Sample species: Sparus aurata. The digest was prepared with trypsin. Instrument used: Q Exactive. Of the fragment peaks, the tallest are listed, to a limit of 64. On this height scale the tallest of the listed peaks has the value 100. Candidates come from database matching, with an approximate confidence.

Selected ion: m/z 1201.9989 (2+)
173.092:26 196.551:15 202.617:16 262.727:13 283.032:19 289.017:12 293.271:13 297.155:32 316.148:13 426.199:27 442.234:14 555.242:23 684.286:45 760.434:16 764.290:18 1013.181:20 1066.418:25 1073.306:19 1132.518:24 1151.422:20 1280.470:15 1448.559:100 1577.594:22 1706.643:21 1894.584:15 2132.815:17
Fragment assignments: b2 173.09; int. PAQ 297.16; int. PAQE 426.20; int. PAQEE 555.24; int. PAQEEE 684.29; y6 764.29; y18++ 1066.42; y9 1151.42; y10 1280.47; y12 1448.56; y13 1577.59; y14 1706.64
Leading candidate: TAVPAQEEEPAEEEEEEDEDK (high, 90%)
Modifications: none; Chemical formula: C97H147N23O48; Error: +2.6 ppm; Bond coverage: 8 of 20; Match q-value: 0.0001; From protein: Eukaryotic translation initiation factor 4 gamma, 1a (EIF4G1, A0A671UT41); Location: 592-612; Organism: Sparus aurata